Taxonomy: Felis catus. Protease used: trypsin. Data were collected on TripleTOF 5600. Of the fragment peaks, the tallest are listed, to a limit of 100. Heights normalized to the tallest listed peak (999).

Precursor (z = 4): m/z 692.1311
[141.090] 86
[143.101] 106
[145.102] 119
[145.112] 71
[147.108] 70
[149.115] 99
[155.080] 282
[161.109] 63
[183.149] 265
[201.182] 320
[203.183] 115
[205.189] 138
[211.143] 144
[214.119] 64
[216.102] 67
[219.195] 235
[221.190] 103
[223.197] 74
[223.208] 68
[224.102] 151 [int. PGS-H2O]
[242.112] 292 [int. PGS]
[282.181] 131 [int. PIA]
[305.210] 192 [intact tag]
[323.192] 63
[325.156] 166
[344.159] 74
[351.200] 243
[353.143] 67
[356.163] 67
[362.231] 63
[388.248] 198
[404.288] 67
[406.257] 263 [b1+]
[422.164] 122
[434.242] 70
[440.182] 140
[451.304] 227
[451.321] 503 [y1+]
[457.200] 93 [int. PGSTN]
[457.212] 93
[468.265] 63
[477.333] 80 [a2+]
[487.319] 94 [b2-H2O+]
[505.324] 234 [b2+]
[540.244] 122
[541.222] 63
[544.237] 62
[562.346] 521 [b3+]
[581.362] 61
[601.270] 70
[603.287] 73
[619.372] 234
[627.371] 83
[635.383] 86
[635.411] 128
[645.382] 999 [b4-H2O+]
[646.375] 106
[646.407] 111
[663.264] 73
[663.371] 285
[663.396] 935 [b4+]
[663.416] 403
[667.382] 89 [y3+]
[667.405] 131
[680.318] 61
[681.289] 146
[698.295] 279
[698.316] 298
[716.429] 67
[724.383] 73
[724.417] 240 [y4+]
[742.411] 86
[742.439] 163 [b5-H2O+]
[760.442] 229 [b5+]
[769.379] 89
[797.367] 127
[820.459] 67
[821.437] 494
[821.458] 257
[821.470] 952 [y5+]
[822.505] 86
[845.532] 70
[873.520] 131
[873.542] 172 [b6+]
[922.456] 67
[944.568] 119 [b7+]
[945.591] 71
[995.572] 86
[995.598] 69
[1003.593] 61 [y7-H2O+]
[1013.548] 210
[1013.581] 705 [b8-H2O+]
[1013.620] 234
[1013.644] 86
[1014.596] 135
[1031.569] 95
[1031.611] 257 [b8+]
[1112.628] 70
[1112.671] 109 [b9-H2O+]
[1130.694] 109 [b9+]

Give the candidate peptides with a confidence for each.
(+304.21)-TVGTPIASVPGSTNTGTVPGSEK(+304.21) [firm]

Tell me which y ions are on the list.
y1, y3, y4 and y5.

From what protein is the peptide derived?
26S proteasome non-ATPase regulatory subunit 1 (PSMD1, A0ABI7YI52), residues 270 to 292.